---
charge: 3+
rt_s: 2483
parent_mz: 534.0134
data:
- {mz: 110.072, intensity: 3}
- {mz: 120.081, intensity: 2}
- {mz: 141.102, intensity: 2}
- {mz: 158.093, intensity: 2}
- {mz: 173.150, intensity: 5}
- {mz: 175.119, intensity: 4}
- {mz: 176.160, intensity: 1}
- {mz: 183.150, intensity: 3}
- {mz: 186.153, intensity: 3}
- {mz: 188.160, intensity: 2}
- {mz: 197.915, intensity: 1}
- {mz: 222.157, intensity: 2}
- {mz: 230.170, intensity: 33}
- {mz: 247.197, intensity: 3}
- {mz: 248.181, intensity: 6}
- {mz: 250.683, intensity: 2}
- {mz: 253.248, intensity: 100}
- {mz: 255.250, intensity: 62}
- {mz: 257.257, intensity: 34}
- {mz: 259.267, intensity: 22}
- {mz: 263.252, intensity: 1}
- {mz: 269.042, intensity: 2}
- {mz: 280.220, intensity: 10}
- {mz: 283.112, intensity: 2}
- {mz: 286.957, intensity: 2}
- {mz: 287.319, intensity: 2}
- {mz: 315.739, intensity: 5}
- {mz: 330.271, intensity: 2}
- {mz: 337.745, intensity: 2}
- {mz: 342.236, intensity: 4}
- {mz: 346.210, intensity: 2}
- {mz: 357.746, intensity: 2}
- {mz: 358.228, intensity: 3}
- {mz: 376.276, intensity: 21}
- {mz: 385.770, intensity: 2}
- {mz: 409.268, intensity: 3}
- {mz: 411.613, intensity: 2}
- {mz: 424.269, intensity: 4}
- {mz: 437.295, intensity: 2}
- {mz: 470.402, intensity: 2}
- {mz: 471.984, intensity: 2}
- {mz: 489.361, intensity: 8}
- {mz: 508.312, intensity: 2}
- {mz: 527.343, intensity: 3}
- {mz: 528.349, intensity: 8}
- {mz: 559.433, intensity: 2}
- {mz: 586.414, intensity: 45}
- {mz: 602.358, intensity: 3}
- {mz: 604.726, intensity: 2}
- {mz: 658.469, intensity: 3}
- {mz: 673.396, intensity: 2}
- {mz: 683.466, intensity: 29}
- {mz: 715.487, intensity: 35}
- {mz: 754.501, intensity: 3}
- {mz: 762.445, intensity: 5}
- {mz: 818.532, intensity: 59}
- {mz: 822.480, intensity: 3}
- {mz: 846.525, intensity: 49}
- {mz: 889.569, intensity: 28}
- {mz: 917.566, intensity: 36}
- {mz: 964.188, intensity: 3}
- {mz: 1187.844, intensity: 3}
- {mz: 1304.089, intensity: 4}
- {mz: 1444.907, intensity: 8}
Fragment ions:
tag ion	230.170
y4++	342.236
y1	376.276
y2	489.361
a1	559.433
y3	586.414
b2	658.469
y4	683.466
b3	715.487
y5	754.501
a4	818.532
b4	846.525
a5	889.569
b5	917.566
Peptide: (tmt)-K(tmt)AGMAPPLK(tmt) - 0.99
Calculated monoisotopic mass: 1599.0151 Da | Matched intensity: 50% | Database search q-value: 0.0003 | From protein: Sucrose-phosphate synthase (KIW84_041248, A0A9D4X7K4) | Location: 927-935 | Organism: Pisum sativum | Observed mass: 1599.018 Da | Residues whose order the peaks leave open: K1-A2

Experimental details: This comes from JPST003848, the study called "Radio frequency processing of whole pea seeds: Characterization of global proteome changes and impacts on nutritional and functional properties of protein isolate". Species of origin: Lathyrus oleraceus subsp. oleraceus. The sample: material: seed protein isolate. Protein cleavage by trypsin. Note that the instrument was Q Exactive.